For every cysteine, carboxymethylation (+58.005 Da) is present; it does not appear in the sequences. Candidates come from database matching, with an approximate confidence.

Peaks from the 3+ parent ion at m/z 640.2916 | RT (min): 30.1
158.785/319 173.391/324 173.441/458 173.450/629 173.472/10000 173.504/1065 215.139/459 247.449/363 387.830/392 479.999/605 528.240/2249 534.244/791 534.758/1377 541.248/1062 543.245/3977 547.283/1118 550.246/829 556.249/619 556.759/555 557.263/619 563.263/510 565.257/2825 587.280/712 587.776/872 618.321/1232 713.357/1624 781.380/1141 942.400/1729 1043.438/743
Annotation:
y6	547.283
y7	618.321
b8	713.357
y8	781.380
y9	942.400
y10	1043.438
ID: VGKGDAGQYTCYASNAAGK
How sure: very likely
Molecular formula: C80H123N23O30S | Precursor mass error: +0.1 ppm | Share of listed intensity explained: 19% | Cleavages seen: 6 of 18 | Measured neutral mass: 1917.853 Da | Stretches of unproven order: V1-Q8, S14-K19

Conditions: Species: Sus scrofa. Enzyme: trypsin. The instrument used was Orbitrap Fusion.